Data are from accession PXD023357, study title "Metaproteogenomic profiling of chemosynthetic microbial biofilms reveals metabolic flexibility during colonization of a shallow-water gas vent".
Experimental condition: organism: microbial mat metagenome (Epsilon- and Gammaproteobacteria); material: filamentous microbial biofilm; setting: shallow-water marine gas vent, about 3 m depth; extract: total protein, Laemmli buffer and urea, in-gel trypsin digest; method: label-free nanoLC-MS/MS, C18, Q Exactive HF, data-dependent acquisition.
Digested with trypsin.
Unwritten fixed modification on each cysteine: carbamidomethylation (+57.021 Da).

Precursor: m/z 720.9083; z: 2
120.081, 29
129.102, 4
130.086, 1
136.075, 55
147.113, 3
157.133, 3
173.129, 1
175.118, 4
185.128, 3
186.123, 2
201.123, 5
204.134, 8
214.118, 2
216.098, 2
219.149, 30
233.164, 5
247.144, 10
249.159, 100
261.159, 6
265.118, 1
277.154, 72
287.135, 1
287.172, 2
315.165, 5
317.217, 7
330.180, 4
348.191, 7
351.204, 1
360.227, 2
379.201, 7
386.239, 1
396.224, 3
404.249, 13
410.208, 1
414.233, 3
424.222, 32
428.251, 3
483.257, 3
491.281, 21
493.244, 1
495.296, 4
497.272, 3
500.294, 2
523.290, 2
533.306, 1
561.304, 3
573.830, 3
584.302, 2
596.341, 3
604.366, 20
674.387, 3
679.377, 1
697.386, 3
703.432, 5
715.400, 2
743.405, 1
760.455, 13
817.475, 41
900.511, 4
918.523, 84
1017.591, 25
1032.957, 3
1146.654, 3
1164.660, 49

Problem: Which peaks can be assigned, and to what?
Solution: 147.113: y1 +K | 204.134: y2 +G | 317.217: y3 +L | 404.249: y4 +S | 491.281: y5 +S | 604.366: y6 +L | 703.432: y7 +V | 760.455: y8 +G | 817.475: y9 +G | 918.523: y10 +T | 1017.591: y11 +V | 1164.660: y12 +F | 277.154: b2 +YI | 424.222: b3 +F | 523.290: b4 +V | 129.102: y1-H2O | 130.086: y1-NH3 | 186.123: y2-H2O | 386.239: y4-H2O | 900.511: y10-H2O | 500.294: y11-H2O++ | 1146.654: y12-H2O | 573.830: y12-H2O++ | 249.159: a2 | 396.224: a3 | 495.296: a4 | 173.129: int VT-CO | 201.123: int VT | 214.118: int GGV | 216.098: int TGG | 219.149: int FV-CO | 233.164: int IF-CO | 247.144: int FV | 261.159: int IF | 315.165: int VTGG | 330.180: int FVT-H2O | 348.191: int FVT | 360.227: int IFV | 120.081: imm. F | 136.075: imm. Y

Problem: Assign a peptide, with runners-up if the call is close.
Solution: YIFVTGGVLSSLGK
Confidence: very high